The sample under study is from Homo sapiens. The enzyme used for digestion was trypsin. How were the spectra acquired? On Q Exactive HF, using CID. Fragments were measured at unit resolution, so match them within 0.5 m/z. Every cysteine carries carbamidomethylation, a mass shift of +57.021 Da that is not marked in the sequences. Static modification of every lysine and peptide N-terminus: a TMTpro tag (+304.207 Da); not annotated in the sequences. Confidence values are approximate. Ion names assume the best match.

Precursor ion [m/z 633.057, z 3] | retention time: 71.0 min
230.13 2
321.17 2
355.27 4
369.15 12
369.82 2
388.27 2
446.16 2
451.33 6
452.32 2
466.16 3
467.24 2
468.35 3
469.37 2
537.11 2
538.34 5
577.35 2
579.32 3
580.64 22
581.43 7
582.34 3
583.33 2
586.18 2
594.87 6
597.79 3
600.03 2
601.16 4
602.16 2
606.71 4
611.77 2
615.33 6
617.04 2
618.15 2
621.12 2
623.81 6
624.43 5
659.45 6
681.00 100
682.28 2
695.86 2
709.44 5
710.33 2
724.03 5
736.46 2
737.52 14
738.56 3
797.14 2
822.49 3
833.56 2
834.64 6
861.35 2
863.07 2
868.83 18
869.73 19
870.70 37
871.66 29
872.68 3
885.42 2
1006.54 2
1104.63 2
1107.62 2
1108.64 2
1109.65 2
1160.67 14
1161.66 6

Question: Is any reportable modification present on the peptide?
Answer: No, nothing to report.

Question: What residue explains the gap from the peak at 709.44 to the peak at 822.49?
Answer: The two peaks differ by 113.05; this matches leucine or isoleucine (L/I), residue mass 113.08.

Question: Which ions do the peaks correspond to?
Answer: 451.33 is y1 | 709.44 is y3 | 355.27 is y3²⁺ | 822.49 is y4 | 1006.54 is y6 | 1160.67 is y8 | 580.64 is y8²⁺ | 737.52 is b1 | 369.15 is b1²⁺ | 834.64 is b2 | 538.34 is b5²⁺ | 594.87 is b6²⁺ | 659.45 is b7²⁺ | 724.03 is b8²⁺ | 452.32 is y1 isotope | 710.33 is y3 isotope | 738.56 is b1 isotope | 1161.66 is y8 isotope

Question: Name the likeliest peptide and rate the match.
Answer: KPGPSLEEK
Estimated probability: 0.99
Other candidates: none in contention